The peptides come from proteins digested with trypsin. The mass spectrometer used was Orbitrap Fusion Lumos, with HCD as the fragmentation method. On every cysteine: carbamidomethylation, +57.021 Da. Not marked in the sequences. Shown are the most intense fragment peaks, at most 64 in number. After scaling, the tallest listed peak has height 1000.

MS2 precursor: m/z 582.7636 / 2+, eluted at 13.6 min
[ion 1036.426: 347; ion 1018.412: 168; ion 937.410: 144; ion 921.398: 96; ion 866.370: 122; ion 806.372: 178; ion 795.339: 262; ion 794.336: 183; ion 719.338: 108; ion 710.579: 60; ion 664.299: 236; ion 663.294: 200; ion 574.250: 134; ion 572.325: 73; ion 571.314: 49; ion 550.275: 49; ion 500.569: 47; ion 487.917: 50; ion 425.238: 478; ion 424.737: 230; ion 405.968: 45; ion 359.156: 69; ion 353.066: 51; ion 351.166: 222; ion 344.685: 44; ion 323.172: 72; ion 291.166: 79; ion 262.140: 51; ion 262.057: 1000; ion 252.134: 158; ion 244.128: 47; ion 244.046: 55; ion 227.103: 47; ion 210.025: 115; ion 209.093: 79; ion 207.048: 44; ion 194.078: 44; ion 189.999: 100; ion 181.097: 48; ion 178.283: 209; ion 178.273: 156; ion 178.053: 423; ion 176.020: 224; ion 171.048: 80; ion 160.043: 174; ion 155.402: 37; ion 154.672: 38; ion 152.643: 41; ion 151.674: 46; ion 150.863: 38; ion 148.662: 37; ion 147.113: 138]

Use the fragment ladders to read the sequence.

The precursor at m/z 582.7636, charge 2+, has a neutral mass of 1163.513 Da.

Start at 19.018 (water plus a proton) and follow the y series from the C-terminus:
y1 147.113: +128.095 = K
y2 262.140: +115.027 = D
y 719.338: +457.198 = a gap (residues unknown)
y 806.372: +87.034 = S
y 921.398: +115.026 = D
y 1036.426: +115.028 = D
Taking the last y ion from MH+ leaves 128.09 = K

b fragments, read from the N-terminus, starting with one proton (1.007):
b2 244.128: +243.121 = a gap that may be D + K, or G + W, or R + S (this step gives no order)
b3 359.156: +115.028 = D
b 1018.412: +659.256 = a gap (residues unknown)
Taking water and the last b ion from MH+ leaves 128.10 = K

Reading, N- to C-terminus: KDDS{457.198}DK (unresolved stretches are given as masses).

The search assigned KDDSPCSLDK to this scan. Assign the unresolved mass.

PC[Carbamidomethyl]SL weighs 457.200, for the gap of 457.198.
Its calculated mass is 1163.513 Da, and the precursor gives 1163.513.

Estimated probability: 99%
Fragment matches: 147.113 = y1+, 227.103 = b2-NH3+, 244.128 = b2+, 262.140 = y2+, 351.166 = y6-H2O++, 359.156 = b3+, 574.250 = p-NH3++, 719.338 = y6+, 806.372 = y7+, 921.398 = y8+, 1018.412 = b9+, 1036.426 = y9+